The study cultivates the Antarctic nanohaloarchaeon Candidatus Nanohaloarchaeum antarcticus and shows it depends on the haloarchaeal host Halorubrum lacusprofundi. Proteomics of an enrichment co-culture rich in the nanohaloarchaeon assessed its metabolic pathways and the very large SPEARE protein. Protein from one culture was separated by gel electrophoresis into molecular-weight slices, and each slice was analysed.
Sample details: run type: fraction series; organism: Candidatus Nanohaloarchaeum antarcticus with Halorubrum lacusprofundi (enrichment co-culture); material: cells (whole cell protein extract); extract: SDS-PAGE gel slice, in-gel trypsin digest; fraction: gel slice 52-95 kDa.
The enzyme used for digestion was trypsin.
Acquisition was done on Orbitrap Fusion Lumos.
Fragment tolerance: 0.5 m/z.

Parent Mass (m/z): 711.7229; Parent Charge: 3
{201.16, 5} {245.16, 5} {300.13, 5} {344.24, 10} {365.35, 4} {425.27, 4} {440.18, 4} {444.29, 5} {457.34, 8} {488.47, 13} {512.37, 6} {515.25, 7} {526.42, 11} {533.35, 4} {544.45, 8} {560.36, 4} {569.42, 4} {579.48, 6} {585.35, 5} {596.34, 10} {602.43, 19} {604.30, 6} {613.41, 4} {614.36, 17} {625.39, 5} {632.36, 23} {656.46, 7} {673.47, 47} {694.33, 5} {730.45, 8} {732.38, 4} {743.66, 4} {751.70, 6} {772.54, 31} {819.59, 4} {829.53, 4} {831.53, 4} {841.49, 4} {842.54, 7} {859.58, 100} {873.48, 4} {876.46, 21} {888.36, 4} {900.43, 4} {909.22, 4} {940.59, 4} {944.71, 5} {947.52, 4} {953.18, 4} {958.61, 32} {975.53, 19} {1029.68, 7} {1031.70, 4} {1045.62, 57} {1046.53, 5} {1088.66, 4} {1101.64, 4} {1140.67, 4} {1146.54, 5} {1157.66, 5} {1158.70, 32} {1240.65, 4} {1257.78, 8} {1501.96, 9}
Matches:
- TSESAGVPFVISVSVANSILR (firm)
Modifications: none
Chemical formula: C94H157N25O31
Calculated monoisotopic mass: 2132.1477 Da
Error: -0.4 ppm
Cleavages seen: 12 of 20
Residues whose order the peaks leave open: T1-A5, P8-F9, N17-S18, I19-R21
Fragment matches:
859.58,y8
1045.62,y10
673.47,y6
1158.70,y11
958.61,y9
772.54,y7
632.36,b7
876.46,b9
975.53,b10
602.43,y5
614.36,b7-H2O
488.47,y4 or b10++
1501.96,y14
1257.78,y12
842.54,y8-NH3
656.46,y6-NH3
515.25,b6-H2O
751.70,y14++
579.48,b12-H2O++
201.16,y3++
300.13,b3-H2O
1046.53,y10 isotope
1157.66,b12-H2O
1088.66,b11
533.35,b6
829.53,y16++
940.59,y9-H2O
841.49,y8-H2O